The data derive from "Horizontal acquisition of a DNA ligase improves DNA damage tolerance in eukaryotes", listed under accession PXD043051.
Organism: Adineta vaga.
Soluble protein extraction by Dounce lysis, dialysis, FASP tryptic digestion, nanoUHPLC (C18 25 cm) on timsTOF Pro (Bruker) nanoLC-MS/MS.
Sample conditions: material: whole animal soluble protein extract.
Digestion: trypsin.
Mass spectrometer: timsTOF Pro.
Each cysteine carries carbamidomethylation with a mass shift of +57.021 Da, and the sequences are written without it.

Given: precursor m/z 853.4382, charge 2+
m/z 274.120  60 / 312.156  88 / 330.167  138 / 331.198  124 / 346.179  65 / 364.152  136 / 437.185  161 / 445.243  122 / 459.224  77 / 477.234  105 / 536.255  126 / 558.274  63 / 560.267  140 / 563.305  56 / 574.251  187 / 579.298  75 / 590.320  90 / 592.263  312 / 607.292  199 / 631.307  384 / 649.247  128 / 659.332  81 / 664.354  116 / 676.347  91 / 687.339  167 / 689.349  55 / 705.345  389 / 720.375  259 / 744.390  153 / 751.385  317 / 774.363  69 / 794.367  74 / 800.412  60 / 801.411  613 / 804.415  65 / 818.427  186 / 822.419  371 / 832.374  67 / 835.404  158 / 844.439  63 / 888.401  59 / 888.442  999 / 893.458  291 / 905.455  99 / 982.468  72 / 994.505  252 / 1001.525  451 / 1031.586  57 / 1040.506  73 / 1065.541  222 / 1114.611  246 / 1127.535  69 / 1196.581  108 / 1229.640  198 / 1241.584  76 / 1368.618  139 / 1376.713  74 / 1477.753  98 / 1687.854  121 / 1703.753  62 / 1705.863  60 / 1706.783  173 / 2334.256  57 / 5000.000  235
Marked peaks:
312.156: b(3)-H2O
330.167: b(3)
331.198: y(3)
364.152: internal-TFD
459.224: b(4)-H2O
477.234: b(4)
560.267: y(5)
574.251: b(5)-H2O
592.263: b(5)
631.307: y(6)
687.339: b(6)-H2O
705.345: b(6)
744.390: y(7)
800.412: b(7)-H2O
801.411: y(8)
818.427: b(7)
844.439: parent-H2O++
888.442: y(9)
905.455: b(8)
1001.525: y(10)
1114.611: y(11)
1229.640: y(12)
1376.713: y(13)
1477.753: y(14)
1705.863: parent
Likeliest peptide: DITFDLLSGIANDPSK
Confidence: high
PTMs: none
Chemical formula: C75H120N18O27
Intensity explained: 53%
Neutral mass: 1704.862 Da